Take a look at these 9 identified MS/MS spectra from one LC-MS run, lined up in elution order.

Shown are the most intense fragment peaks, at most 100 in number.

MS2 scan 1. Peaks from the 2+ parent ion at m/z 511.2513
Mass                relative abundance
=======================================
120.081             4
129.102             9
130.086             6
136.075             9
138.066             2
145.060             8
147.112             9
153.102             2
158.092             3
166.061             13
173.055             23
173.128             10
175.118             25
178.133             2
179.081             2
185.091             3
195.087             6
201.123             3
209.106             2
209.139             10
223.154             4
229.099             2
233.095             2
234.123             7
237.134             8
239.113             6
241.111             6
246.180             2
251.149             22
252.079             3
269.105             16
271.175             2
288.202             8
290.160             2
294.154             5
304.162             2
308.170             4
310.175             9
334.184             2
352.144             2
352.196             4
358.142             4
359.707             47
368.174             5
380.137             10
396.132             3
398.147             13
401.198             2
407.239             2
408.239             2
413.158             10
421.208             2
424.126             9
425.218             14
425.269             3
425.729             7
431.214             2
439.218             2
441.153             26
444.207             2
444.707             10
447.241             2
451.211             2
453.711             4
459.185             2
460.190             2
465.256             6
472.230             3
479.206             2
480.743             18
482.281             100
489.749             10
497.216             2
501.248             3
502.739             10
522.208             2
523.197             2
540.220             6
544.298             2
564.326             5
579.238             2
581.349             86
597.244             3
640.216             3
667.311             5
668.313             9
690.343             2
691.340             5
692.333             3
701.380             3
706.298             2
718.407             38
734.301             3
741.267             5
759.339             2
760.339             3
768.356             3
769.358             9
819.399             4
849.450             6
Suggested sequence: [+43.0058]-EMHVGHLR [0.99]
Calculated monoisotopic mass: 1020.4923 Da
Mass error: -4.2 ppm
Protein: Arginine--tRNA ligase, cytoplasmic (RARS1, P54136)
Residues whose order the peaks leave open: none
Fragment assignments:
a1: 145.060
y1-NH3: 158.092
b1: 173.055
y1: 175.118
internal-GH: 195.087
internal-HV-CO: 209.139
internal-HV: 237.134
internal-MH-CO: 241.111
internal-MH: 269.105
y2-NH3: 271.175
y2: 288.202
internal-HVG: 294.154
internal-GHL: 308.170
y6²⁺: 359.707
internal-MHV: 368.174
internal-VGHL: 407.239
a3: 413.158
internal-HVGH: 431.214
b3: 441.153
y4-NH3: 465.256
y4: 482.281
precursor-NH3²⁺: 502.739
b4-H2O: 522.208
b4: 540.220
y5-NH3: 564.326
y5: 581.349
b5: 597.244
y6-NH3: 701.380
y6: 718.407
b6: 734.301
y7: 849.450
Apparently also in the isolation window: IHTPMEYK (2+), giving y1 147.112, b2 251.149, y2 310.175, b3 352.196, y3 439.218, y5 667.311, y6 768.356

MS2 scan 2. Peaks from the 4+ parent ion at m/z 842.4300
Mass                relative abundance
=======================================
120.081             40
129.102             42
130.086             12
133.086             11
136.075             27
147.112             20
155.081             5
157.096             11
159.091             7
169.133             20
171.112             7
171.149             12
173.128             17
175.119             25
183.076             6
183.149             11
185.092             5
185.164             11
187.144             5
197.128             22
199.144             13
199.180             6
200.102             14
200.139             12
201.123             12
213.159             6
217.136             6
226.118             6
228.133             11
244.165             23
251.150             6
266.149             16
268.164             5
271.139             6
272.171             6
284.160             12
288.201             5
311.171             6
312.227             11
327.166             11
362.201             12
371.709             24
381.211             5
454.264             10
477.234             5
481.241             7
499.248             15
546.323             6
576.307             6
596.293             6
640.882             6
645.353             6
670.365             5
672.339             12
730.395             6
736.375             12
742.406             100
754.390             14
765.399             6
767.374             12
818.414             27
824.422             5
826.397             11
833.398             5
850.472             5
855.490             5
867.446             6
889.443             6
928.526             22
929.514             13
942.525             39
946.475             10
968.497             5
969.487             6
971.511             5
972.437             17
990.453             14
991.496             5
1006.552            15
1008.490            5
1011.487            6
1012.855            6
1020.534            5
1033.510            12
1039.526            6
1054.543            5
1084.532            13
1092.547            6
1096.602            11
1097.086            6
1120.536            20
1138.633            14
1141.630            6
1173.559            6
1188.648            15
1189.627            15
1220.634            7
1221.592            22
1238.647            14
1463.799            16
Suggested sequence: AQAETGPTSFPSPVSVSMKPDLPVSLPTQTAPK as its M+1 isotope [0.90]
Calculated monoisotopic mass: 3364.7225 Da
Protein: Msx2-interacting protein (SPEN, Q96T58)
Residues whose order the peaks leave open: E4-F10, P11-S12, P13-K19, P20-L22, P23-V24, T28-A31
Fragment assignments:
imm(F): 120.081
y1-H2O: 129.102
y1-NH3: 130.086
y1: 147.112
b2-NH3: 183.076
b2: 200.102
y2: 244.165
internal-SPV-H2O: 266.149
b3: 271.139
internal-SPV: 284.160
internal-PTQ: 327.166
y7²⁺: 371.709
internal-PSPV: 381.211
internal-KPDL: 454.264
internal-PTQTA: 499.248
y6: 645.353
y7: 742.406
y32⁴⁺: 824.422
y8: 855.490
y9: 942.525
b10-H2O: 972.437
b10: 990.453
b20-H2O²⁺: 991.496
y21²⁺: 1096.602
y11: 1138.633
y23²⁺: 1188.648
y14: 1463.799

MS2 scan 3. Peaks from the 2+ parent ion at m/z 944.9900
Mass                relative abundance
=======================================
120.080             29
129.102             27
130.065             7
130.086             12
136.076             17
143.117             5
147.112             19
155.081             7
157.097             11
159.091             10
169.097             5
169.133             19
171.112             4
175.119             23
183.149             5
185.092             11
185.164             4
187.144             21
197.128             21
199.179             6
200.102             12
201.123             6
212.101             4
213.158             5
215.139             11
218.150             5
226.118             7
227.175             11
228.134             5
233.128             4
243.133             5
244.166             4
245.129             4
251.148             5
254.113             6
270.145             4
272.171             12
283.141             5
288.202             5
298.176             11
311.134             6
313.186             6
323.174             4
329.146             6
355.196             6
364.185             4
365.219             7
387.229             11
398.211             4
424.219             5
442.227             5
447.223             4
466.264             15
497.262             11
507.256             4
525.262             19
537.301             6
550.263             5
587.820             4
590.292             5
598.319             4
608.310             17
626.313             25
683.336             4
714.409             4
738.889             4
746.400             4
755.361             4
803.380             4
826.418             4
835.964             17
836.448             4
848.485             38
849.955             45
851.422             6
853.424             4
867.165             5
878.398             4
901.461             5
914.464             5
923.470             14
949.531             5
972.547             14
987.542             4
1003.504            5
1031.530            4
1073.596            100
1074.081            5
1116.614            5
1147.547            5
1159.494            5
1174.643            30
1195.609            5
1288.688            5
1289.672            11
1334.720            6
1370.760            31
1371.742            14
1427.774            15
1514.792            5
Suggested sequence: [+43.0058]-FPSSGPVTPQPTALTFAK [0.99]
Calculated monoisotopic mass: 1887.9731 Da
Mass error: -4.0 ppm
Protein: Lipid droplet-regulating VLDL assembly factor AUP1 (AUP1, Q9Y679)
Residues whose order the peaks leave open: P2-S4, P6-V7, P9-Q10, P11-L14
Fragment assignments:
imm(F): 120.080
y1-H2O: 129.102
y1-NH3: 130.086
y1: 147.112
y2-NH3: 201.123
y2: 218.150
internal-PTA: 270.145
internal-PVT: 298.176
internal-PSSG: 329.146
internal-GPVT: 355.196
y3: 365.219
internal-TPQP: 424.219
y4: 466.264
internal-PSSGPV: 525.262
y10²⁺: 537.301
y11²⁺: 587.820
y8: 848.485
y17²⁺: 849.955
y10: 1073.596
y11: 1174.643
y13: 1370.760
y14: 1427.774

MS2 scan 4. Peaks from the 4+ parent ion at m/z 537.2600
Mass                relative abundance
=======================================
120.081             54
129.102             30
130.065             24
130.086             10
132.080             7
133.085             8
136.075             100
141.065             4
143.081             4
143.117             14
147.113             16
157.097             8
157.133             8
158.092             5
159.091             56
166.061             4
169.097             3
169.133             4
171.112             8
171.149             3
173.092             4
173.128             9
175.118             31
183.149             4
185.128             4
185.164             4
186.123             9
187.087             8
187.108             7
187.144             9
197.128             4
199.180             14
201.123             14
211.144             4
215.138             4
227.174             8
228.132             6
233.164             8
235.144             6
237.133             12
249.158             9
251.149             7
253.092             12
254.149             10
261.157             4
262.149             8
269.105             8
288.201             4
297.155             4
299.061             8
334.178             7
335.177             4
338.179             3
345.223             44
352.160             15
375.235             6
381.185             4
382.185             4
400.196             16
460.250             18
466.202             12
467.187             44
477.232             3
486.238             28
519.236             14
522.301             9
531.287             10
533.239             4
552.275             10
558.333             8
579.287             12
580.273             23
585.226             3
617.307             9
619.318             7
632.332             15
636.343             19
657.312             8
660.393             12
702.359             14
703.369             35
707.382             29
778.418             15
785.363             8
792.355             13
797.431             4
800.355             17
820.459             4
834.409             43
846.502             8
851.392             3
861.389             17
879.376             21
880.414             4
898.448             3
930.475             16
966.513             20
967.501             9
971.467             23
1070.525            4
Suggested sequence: DVHN[+0.9840]IYGLYVHMATADGLR [0.90]
Calculated monoisotopic mass: 2145.0313 Da
Mass error: -9.5 ppm
Protein: Neutral alpha-glucosidase AB (GANAB, Q14697)
Residues whose order the peaks leave open: D1-H3
Fragment assignments:
imm(Y): 136.075
y1-NH3: 158.092
y1: 175.118
a2: 187.108
y2: 288.201
y3: 345.223
b3: 352.160
internal-YVH: 400.196
y4: 460.250
b4: 467.187
y9-H2O²⁺: 477.232
y9²⁺: 486.238
y5: 531.287
a5: 552.275
b10-H2O²⁺: 579.287
b5: 580.273
y11²⁺: 617.307
y6: 632.332
y13²⁺: 702.359
y7: 703.369
b7: 800.355
y8: 834.409
y9: 971.467
y10: 1070.525
Apparently also in the isolation window: VGSHPEGGASWLSTAANFLSR (4+), giving b2 157.097, y2 262.149, y3 375.235, b4 381.185, y4 522.301, y5 636.343, y6 707.382, y7 778.418, b9 792.355

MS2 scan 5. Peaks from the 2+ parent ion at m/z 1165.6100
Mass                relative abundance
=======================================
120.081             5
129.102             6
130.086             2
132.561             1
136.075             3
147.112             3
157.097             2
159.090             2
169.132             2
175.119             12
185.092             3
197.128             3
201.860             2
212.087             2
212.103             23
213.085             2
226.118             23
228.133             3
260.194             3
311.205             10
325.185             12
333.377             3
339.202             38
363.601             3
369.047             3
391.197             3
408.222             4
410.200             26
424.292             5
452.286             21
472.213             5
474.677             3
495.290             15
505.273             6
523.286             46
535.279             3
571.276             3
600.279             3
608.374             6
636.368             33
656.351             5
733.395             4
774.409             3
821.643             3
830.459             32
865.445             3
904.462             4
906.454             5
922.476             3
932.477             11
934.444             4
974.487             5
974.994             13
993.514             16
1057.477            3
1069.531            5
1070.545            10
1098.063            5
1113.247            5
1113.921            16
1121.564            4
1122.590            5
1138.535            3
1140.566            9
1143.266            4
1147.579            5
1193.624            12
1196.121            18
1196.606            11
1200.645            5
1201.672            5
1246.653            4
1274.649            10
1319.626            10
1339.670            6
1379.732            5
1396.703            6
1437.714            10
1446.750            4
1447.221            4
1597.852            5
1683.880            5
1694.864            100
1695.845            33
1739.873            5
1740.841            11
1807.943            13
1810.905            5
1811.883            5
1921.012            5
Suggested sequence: PSPQIIPSMSVSIYPSSAEVLK [0.99]
Calculated monoisotopic mass: 2329.2239 Da
Mass error: -7.9 ppm
Protein: Lysine-specific demethylase 6A (KDM6A, O15550)
Residues whose order the peaks leave open: P1-S2, P3-Q4, P7-M9, S10-V11, S12-I13, S16-V20
Fragment assignments:
y1-H2O: 129.102
y1-NH3: 130.086
imm(Y): 136.075
y1: 147.112
a2: 157.097
b2: 185.092
y2: 260.194
internal-PQI: 339.202
b4: 410.200
internal-PQII: 452.286
a5: 495.290
b5-H2O: 505.273
b5: 523.286
a6: 608.374
b6: 636.368
y7: 733.395
y8: 830.459
y17²⁺: 904.462
y9: 993.514
y11: 1193.624
y13: 1379.732
b15: 1597.852
y16: 1694.864
y17: 1807.943
y18: 1921.012

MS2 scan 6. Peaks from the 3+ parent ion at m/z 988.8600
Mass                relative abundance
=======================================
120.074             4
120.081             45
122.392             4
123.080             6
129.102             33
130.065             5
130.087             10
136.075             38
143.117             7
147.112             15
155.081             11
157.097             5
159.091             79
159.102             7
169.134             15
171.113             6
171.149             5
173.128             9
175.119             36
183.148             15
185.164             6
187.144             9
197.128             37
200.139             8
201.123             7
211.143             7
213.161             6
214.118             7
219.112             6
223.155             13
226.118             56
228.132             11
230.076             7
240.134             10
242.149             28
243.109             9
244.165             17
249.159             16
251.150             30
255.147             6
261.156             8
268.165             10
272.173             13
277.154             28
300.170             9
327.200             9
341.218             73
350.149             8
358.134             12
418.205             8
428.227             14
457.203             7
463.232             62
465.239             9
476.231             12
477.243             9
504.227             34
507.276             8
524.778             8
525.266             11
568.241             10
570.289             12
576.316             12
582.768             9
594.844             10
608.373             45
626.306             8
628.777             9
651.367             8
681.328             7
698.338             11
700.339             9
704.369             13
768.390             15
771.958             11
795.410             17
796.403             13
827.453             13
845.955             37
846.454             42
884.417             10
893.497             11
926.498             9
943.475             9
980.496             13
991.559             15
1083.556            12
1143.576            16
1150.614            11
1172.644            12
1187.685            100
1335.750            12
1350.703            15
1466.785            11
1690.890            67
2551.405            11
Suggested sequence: LYWLQVDNQLPGAMFPVVFHPVAPPK as its M+1 isotope [0.90]
Calculated monoisotopic mass: 2962.5568 Da
Protein: Intermembrane lipid transfer protein VPS13C (VPS13C, Q709C8)
Residues whose order the peaks leave open: L1-Y2, V6-L10, P11-F15, P16-V17, V18-H20, P21-A23
Fragment assignments:
imm(F): 120.081
y1-H2O: 129.102
y1-NH3: 130.087
imm(Y): 136.075
y1: 147.112
internal-PG: 155.081
imm(W): 159.091
internal-PV-CO: 169.134
y3²⁺: 171.113
internal-LP-CO: 183.148
internal-PV: 197.128
internal-QV-CO: 200.139
internal-LP: 211.143
internal-PGA: 226.118
internal-QV: 228.132
internal-DN: 230.076
internal-LQ: 242.149
internal-NQ: 243.109
y2: 244.165
a2: 249.159
internal-LPG: 268.165
internal-WL-CO: 272.173
b2: 277.154
internal-WL: 300.170
y3: 341.218
internal-YW: 350.149
internal-DNQ: 358.134
internal-WLQ: 428.227
internal-QVDN: 457.203
b3: 463.232
internal-PGAMF: 504.227
b4: 576.316
y6: 608.373
b5: 704.369
y16²⁺: 845.955
y16²⁺ isotope: 846.454
y9: 991.559
y11: 1187.685
y16: 1690.890

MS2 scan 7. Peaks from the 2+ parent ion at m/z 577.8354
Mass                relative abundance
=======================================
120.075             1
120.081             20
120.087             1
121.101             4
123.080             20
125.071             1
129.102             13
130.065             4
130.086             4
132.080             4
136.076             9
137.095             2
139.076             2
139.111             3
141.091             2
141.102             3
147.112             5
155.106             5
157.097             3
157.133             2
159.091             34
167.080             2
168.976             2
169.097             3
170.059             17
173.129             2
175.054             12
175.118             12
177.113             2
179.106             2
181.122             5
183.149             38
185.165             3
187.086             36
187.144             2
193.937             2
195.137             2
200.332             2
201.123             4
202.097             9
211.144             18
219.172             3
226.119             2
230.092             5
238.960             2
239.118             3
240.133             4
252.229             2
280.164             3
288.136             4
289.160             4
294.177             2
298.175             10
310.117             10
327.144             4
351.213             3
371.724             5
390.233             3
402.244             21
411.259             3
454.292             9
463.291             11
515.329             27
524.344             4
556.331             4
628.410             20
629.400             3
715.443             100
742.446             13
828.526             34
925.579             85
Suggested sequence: [+43.0058]-WPLSLIINR [0.99]
Calculated monoisotopic mass: 1153.6608 Da
Mass error: -3.9 ppm
Protein: Gamma-tubulin complex component 2 (TUBGCP2, Q9BSJ2)
Residues whose order the peaks leave open: none
Fragment assignments:
imm(W): 159.091
internal-LS-CO: 173.129
y1: 175.118
internal-PL-CO: 183.149
internal-LS: 201.123
a1: 202.097
internal-PL: 211.144
b1: 230.092
internal-PLS-H2O: 280.164
y2: 289.160
internal-PLS: 298.175
b2: 327.144
y3: 402.244
internal-PLSL: 411.259
y8-H2O²⁺: 454.292
y8²⁺: 463.291
y4: 515.329
internal-PLSLI: 524.344
y5: 628.410
y6: 715.443
y7: 828.526
y8: 925.579

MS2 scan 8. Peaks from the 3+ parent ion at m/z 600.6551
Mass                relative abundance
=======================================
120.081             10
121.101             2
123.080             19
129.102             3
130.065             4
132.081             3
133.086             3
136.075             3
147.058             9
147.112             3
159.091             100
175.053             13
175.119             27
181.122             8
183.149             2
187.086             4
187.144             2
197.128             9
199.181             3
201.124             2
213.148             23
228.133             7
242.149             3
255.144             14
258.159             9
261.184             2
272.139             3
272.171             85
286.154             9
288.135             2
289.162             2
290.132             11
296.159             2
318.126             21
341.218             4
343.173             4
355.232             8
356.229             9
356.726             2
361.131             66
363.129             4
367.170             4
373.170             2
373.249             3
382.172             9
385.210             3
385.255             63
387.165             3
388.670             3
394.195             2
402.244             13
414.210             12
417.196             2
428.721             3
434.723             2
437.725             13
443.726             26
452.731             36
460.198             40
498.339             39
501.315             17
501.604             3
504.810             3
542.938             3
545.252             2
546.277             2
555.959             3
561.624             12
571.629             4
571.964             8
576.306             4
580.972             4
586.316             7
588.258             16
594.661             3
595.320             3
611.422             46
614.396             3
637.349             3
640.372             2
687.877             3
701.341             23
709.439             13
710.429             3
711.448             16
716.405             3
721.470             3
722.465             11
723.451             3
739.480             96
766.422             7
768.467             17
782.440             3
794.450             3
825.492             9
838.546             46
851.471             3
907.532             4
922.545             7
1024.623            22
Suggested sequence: [+42.0106]-C[+57.0215]NTVKMWVQLLIPR [0.98]
Calculated monoisotopic mass: 1798.9586 Da
Mass error: -8.4 ppm
Protein: Proteasome activator complex subunit 3 (PSME3, P61289)
Residues whose order the peaks leave open: C1-M6
Fragment assignments:
imm(W): 159.091
a1: 175.053
y1: 175.119
internal-TV: 201.124
internal-VQ: 228.133
internal-QL: 242.149
y2-NH3: 255.144
internal-WV-CO: 258.159
y2: 272.171
internal-WV: 286.154
internal-MW-CO: 290.132
internal-MW: 318.126
internal-VQL: 341.218
internal-QLL: 355.232
y3: 385.255
b6²⁺: 388.670
internal-WVQ: 414.210
internal-MWV: 417.196
y4: 498.339
internal-MWVQ: 545.252
precursor-H2O³⁺: 594.661
y5: 611.422
y6: 739.480
y7: 838.546
y8: 1024.623

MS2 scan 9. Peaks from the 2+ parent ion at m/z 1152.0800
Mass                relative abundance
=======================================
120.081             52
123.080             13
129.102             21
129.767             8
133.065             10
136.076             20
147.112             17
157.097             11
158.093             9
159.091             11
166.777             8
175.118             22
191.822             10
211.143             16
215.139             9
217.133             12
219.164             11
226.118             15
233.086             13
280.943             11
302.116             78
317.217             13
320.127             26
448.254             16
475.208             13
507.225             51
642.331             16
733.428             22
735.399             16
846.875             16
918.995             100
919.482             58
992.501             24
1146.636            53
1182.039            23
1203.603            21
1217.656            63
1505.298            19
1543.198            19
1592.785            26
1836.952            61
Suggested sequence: TSMFPFFDIAHYLVSVMAVK [0.90]
Calculated monoisotopic mass: 2302.1530 Da
Mass error: -3.3 ppm
Protein: Trimeric intracellular cation channel type B (TMEM38B, Q9NVV0)
Residues whose order the peaks leave open: T1-M3, P5-I9, H11-L13, V14-V16, A18-V19
Fragment assignments:
imm(F): 120.081
y1-H2O: 129.102
imm(Y): 136.076
y1: 147.112
b3-H2O: 302.116
y3: 317.217
b3: 320.127
y4: 448.254
internal-PFFD: 507.225
y7: 733.428
y16²⁺: 918.995
y10: 1146.636
y11: 1217.656
y16: 1836.952

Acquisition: Origin (species): Homo sapiens. Experimental condition: run type: fraction series; strain: HEK293; material: cells; dose: 1 mg peptide; fraction: 04. Proteolysis was carried out with trypsin. Ions fragmented via HCD.